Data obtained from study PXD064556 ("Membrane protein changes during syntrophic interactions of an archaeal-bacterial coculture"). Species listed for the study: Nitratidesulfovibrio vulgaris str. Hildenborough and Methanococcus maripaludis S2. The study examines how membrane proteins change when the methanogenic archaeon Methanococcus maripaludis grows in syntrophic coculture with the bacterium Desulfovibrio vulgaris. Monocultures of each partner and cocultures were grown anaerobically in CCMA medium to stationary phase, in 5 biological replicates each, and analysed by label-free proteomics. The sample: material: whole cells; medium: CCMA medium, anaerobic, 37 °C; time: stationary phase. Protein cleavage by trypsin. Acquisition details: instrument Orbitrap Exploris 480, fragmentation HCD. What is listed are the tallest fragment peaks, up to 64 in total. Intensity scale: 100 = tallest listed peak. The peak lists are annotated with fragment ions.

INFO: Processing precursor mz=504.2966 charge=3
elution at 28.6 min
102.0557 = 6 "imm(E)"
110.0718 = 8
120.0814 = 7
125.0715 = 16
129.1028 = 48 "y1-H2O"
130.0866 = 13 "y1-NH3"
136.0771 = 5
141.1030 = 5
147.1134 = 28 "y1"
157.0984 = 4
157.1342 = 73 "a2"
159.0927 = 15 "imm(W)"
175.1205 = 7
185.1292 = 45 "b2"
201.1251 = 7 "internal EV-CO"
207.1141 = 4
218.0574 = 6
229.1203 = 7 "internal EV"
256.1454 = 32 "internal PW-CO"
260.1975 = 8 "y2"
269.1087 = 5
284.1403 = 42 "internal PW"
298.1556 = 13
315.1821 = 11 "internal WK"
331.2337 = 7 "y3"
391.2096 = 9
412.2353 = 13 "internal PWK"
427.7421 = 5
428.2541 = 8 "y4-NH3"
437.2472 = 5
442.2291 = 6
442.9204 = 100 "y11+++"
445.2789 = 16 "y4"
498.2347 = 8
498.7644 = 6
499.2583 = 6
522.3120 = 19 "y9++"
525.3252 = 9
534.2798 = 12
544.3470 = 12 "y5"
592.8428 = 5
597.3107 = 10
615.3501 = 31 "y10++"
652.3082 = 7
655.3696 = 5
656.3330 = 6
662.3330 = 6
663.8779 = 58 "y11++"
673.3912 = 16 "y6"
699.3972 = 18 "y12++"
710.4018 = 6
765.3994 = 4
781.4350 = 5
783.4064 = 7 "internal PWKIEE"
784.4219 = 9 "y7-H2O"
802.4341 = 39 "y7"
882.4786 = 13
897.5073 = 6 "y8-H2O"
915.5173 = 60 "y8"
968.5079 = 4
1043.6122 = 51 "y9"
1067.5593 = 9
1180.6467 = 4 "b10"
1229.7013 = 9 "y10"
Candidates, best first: {"IAPWKIEEVNALK": "confident"}
Modifications: none
Theoretical neutral mass: 1509.8555 Da
Explained intensity: 78%
Cleavages seen: 12 of 12
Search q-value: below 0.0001
From protein: Large ribosomal subunit protein uL10 (rpl10, Q6M0L1)
Taxon: Methanococcus maripaludis
Neutral mass: 1509.868 Da
Residues the ladder does not order: none